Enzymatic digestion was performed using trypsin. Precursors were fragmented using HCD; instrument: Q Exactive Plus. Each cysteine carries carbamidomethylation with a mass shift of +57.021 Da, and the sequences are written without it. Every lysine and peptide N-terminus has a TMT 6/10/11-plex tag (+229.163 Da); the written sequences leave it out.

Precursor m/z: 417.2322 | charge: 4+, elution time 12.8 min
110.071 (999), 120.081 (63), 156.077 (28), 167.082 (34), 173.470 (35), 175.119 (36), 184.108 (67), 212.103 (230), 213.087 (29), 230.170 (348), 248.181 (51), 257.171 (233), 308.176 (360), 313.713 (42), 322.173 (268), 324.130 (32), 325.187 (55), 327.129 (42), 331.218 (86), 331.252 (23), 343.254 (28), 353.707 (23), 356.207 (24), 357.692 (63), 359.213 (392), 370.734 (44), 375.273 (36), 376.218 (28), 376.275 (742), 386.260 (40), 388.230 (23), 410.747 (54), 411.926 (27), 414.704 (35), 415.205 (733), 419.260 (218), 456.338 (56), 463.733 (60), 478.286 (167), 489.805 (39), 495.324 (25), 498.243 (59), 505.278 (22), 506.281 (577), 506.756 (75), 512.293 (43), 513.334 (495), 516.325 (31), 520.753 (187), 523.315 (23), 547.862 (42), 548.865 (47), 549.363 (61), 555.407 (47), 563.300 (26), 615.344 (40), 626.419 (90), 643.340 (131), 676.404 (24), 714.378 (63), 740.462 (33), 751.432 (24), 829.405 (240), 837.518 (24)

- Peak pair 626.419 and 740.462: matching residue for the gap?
  The separation is 114.043, consistent with asparagine (N) at residue mass 114.043.

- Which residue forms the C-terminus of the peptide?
  Lysine, i.e. K.

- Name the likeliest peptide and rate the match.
    EFHADPNLHK	high, 99%

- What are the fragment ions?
  110.071 (immonium H), 120.081 (immonium F), 184.108 (internal PN-CO), 212.103 (internal PN), 213.087 (internal DP), 230.170 (cleaved tag), 257.171 (y2^2), 313.713 (y3^2), 322.173 (b3^2), 324.130 (internal HAD), 325.187 (internal PNL), 327.129 (internal DPN), 331.218 (a1), 357.692 (b4^2), 359.213 (b1), 370.734 (y4^2), 376.275 (y1), 410.747 (y5-NH3^2), 415.205 (b5^2), 419.260 (y5^2), 463.733 (b6^2), 478.286 (a2), 495.324 (y2-H2O), 506.281 (b2), 512.293 (y7^2), 513.334 (y2), 520.753 (b7^2), 615.344 (a3), 626.419 (y3), 643.340 (b3), 714.378 (b4), 740.462 (y4), 829.405 (b5), 837.518 (y5)

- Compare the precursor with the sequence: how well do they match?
  Calc. m/z 417.2333, error -2.6 ppm.

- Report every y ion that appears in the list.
  y1, y2, y3, y4, y5 and y7.

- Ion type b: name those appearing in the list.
  b1, b2, b3, b4, b5, b6 and b7.